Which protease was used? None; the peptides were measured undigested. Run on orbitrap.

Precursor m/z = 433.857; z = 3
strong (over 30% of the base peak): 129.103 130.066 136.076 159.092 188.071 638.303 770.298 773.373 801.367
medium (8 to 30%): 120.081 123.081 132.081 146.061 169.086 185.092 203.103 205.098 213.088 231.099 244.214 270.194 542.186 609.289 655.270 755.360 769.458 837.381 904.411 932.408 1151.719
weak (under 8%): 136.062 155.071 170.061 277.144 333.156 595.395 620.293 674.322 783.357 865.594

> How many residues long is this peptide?
It has 9 residues.

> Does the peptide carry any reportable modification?
None.

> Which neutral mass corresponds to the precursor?
Using (m/z − 1.00728) × 3, the mass is 1298.549 Da.

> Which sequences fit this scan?
TENHRYMYW
Match confidence: 99%

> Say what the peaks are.
immonium Y at 136.076, immonium W at 159.092, a2 at 203.103, y1 at 205.098, b2-H2O at 213.088, b2 at 231.099, b5-H2O at 620.293, b5 at 638.303, a6 at 773.373, b6-H2O at 783.357, b6 at 801.367, a7 at 904.411, b7 at 932.408

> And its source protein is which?
T cell receptor beta variable 10-3 (TRBV10-3, A0A0K0K1G6), residues 45 to 53.

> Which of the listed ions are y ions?
y1.

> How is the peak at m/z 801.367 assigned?
That's b6 at m/z 801.367, in other words the first 6 residues (TENHRY), charge 1+.

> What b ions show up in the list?
b2, b5, b6 and b7.